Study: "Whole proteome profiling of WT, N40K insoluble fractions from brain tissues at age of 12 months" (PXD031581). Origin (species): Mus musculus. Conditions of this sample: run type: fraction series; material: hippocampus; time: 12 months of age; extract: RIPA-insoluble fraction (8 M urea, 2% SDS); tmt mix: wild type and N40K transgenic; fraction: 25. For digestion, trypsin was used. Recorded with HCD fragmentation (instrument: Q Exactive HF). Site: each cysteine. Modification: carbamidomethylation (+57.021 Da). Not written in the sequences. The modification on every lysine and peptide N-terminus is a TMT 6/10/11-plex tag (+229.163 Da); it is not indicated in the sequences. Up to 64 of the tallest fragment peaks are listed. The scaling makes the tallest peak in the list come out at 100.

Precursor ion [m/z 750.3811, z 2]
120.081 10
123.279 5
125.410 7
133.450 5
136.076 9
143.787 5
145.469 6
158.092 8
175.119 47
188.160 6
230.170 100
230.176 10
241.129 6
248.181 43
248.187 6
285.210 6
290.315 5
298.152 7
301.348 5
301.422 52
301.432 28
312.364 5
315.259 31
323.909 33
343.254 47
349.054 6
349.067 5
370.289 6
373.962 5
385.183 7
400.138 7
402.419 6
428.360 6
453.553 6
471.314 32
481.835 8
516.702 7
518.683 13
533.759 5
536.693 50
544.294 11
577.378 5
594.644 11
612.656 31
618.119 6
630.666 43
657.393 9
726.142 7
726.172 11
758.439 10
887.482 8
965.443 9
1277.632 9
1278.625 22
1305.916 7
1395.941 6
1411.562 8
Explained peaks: 175.119 y1 +R, 343.254 b1 +L, 471.314 b2 +Q, 657.393 b3 +W, 758.439 b4 +T, 887.482 b5 +E, 158.092 y1-NH3, 965.443 y8-CH4SO, 315.259 a1, 120.081 immonium F, 230.170 whole tag
Sequence: LQWTEFSGM(ox)R
Conf.: 0.99
Alternative assignments: none found
Monoisotopic mass: 1498.7441 Da
Precursor error: +2.3 ppm
Source protein: Inactive ubiquitin thioesterase OTULINL (Otulinl, Q3TVP5)
Location: 205-214
Neutral mass: 1498.748 Da
Order not fixed by the main ion series: F6-M9